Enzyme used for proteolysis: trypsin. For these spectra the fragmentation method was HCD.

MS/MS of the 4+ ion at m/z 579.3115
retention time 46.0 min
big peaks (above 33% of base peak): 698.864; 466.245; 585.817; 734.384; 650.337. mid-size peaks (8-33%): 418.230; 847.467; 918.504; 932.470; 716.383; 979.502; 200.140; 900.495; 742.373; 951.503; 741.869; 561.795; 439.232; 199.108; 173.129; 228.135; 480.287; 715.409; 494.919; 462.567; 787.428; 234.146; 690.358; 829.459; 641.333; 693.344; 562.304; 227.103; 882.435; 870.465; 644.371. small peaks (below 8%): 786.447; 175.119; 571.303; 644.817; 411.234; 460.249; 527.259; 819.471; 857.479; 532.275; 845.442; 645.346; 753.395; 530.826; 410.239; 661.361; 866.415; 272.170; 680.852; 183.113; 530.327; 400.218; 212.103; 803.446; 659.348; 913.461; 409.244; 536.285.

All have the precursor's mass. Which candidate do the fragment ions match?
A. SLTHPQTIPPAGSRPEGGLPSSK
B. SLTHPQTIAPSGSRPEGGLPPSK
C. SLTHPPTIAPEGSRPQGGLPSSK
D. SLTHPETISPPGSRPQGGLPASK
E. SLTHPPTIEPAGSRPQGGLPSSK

Selected: C, SLTHPPTIAPEGSRPQGGLPSSK.

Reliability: 99%
Ions assigned: a2+ at 173.129; b2-H2O+ at 183.113; int PT at 199.108; int PE at 227.103; int GGL at 228.135; y2+ at 234.146; y4-H2O+ at 400.218; int PPTI at 409.244; a4+ at 411.234; y4+ at 418.230; b4+ at 439.232; y14+++ at 466.245; int PEGSR at 527.259; b5+ at 536.285; y6-NH3+ at 571.303; y12++ at 585.817; y13-H2O++ at 641.333; y13++ at 650.337; y14-NH3++ at 690.358; y14++ at 698.864; b7+ at 734.384; a8+ at 819.471; b8-H2O+ at 829.459; b8+ at 847.467; y9+ at 870.465; b9-H2O+ at 900.495; b9+ at 918.504